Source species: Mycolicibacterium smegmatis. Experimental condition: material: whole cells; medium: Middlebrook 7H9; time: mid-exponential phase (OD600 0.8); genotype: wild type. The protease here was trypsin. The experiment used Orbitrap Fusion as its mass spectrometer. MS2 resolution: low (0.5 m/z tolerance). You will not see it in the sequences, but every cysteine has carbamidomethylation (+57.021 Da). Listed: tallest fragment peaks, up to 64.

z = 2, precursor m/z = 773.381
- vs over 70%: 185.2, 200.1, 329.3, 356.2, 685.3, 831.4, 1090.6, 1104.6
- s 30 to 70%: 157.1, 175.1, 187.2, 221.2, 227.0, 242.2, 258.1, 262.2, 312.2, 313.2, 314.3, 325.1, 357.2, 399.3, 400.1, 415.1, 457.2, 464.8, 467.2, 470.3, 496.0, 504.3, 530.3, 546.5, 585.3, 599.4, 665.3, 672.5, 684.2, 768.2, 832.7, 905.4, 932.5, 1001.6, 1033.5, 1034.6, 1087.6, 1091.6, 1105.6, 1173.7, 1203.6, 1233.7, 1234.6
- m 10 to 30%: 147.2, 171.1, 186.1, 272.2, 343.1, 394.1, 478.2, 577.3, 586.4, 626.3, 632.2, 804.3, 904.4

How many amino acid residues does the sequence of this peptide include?
Peptide length = 14 residues.

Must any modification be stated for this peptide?
Modifications to report: none.

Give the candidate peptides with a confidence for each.
LAQEATTFVDAHDK
Probability: 99%
Also possible: none in contention

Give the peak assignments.
y1+ (147.2); a2+ (157.1); b2+ (185.2); y2+ (262.2); b3+ (313.2); y3+ (399.3); y4+ (470.3); y5+ (585.3); y6+ (684.2); y7+ (831.4); y8+ (932.5); y9+ (1033.5); y10+ (1104.6); y10+ M+1 (1105.6); y11+ (1233.7)

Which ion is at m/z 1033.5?
The signal at m/z 1033.5 is annotated y9+: the last 9 residues (TTFVDAHDK), charge 1+.

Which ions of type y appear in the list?
y1, y2, y3, y4, y5, y6, y7, y8, y9, y10 and y11.

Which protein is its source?
Uncharacterized protein (MSMEI_0076, I7FCE3), residues 210 to 223.